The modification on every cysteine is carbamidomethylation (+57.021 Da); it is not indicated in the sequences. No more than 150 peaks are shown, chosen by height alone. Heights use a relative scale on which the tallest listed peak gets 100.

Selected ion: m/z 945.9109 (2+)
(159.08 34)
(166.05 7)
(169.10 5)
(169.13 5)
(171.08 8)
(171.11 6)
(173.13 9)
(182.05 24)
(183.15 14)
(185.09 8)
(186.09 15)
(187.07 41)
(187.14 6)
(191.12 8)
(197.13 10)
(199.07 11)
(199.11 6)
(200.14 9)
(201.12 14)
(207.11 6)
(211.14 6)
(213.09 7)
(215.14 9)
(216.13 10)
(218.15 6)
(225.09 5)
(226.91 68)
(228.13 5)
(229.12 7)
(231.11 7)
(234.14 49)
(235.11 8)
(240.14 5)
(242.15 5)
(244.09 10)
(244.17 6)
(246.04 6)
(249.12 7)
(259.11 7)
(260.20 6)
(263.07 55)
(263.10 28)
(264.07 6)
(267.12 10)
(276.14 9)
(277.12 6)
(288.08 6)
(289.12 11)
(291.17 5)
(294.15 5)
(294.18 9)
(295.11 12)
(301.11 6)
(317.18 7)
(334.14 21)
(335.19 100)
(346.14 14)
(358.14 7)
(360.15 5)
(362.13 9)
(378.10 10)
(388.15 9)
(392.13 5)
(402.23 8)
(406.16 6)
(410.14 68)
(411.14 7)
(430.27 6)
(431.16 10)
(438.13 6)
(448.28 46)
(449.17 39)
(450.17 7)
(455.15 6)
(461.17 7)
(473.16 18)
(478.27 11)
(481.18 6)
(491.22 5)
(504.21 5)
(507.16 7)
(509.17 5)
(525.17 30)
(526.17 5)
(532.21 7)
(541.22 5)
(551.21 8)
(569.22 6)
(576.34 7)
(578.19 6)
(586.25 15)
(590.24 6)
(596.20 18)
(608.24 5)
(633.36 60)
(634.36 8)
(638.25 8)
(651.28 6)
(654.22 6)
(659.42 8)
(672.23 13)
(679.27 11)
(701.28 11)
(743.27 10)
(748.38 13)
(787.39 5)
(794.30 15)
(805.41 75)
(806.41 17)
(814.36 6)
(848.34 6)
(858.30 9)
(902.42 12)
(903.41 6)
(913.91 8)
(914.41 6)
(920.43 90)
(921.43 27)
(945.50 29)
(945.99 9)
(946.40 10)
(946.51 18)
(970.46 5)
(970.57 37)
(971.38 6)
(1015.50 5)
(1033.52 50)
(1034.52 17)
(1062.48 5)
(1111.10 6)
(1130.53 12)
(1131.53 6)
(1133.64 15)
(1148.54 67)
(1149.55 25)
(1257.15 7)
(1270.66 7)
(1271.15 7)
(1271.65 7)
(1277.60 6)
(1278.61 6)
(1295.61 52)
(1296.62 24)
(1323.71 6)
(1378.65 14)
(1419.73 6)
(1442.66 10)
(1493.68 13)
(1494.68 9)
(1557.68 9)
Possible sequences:
1) DAFDM[Oxidation]FDIDGDGQITSK	99%
Mods: oxidation on M5
Elemental formula: C80H119N19O32S
Calculated monoisotopic mass: 1889.7989 Da
Order not fixed by the main ion series: D1-A2, S16-K17
Peak assignments: y2 at 234.14, y3 at 335.19, y4 at 448.28, y5 at 576.34, y6 at 633.36, y7 at 748.38, y8 at 805.41, y9 at 920.43, y10 at 1033.52, y11 at 1148.54, y12 at 1295.61, y13 at 1442.66, y14 at 1557.68, b2 at 187.07, b3 at 334.14, b4 at 449.17, b5 at 596.20, b6 at 743.27, b7 at 858.30, b8 at 971.38, y2-H2O at 216.13, y3-H2O at 317.18, y4-H2O at 430.27, y8-H2O at 787.39, y9-H2O at 902.42, y9-NH3 at 903.41, y10-H2O at 1015.50, y11-H2O at 1130.53, y12-H2O at 1277.60, y13-CH4SO at 1378.65, y14-CH4SO at 1493.68, b4-H2O at 431.16, b5-CH4SO at 532.21, b5-H2O at 578.19, b6-CH4SO at 679.27, b7-CH4SO at 794.30, a2 at 159.08, parent-CH4SO^2 at 913.91, GQ internal at 186.09, IT-CO internal at 187.14, IT-H2O internal at 197.13, DI-CO internal at 201.12, IT internal at 215.14, DI internal at 229.12, FD-CO internal at 235.11, QI internal at 242.15, DM[Oxidation] internal at 263.07, FD internal at 263.10, M[Oxidation]F-CO internal at 267.12, DGD internal at 288.08, M[Oxidation]F internal at 295.11, DGQ internal at 301.11, GDGQ internal at 358.14, FDM[Oxidation] internal at 410.14, AFDM[Oxidation] internal at 481.18, FDID internal at 491.22, DM[Oxidation]FD internal at 525.17, DM[Oxidation] internal+i at 264.07, FDM[Oxidation] internal+i at 411.14, b4+i at 450.17, DM[Oxidation]FD internal+i at 526.17, y6+i at 634.36, y8+i at 806.41, parent-CH4SO^2+i at 914.41, y9+i at 921.43, y10+i at 1034.52, y11-H2O+i at 1131.53, y11+i at 1149.55, y12-H2O+i at 1278.61, y12+i at 1296.62, y14-CH4SO+i at 1494.68

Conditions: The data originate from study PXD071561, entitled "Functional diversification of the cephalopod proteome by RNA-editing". Sample source (organism): Doryteuthis pealeii. Digestion protease: trypsin. Acquisition details: instrument Orbitrap Exploris 480, fragmentation HCD.